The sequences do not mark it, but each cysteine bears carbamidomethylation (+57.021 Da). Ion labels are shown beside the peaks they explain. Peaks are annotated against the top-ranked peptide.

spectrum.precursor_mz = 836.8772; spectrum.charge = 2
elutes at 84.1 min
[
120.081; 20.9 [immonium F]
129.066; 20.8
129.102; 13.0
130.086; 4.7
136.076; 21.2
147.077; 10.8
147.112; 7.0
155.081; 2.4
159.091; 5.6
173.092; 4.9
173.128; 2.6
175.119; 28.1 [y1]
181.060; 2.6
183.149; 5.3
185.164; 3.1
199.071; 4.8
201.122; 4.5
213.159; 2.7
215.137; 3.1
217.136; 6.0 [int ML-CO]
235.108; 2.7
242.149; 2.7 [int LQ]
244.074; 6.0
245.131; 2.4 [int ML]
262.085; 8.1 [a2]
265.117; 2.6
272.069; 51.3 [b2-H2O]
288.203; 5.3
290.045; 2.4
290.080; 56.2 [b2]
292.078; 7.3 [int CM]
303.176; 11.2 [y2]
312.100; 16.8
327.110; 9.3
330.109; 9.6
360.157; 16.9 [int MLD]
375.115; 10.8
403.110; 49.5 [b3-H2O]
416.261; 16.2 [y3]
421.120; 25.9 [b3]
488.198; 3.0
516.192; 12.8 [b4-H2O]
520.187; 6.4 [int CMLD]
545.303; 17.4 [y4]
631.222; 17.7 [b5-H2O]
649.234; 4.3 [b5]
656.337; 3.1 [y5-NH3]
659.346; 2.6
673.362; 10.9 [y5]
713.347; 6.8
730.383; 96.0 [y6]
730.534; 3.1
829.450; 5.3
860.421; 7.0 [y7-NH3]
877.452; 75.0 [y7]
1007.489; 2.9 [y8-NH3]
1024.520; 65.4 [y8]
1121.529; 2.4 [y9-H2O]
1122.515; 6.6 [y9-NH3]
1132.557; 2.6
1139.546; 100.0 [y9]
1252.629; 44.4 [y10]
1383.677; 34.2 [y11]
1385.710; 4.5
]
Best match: ECMLDFFGQELQR
Conf.: 0.99
Molecular formula: C72H109N19O23S2 | Calculated mass: 1671.7385 Da | Precursor mass error: +0.8 ppm | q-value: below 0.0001 | Protein's organism: Nasonia vitripennis | Precursor neutral mass: 1671.740 Da

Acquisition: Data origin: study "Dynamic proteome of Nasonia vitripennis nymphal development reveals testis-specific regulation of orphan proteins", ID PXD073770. In terms of species, the sample is from Nasonia vitripennis. Digestion was done with trypsin. The instrument was Q Exactive HF.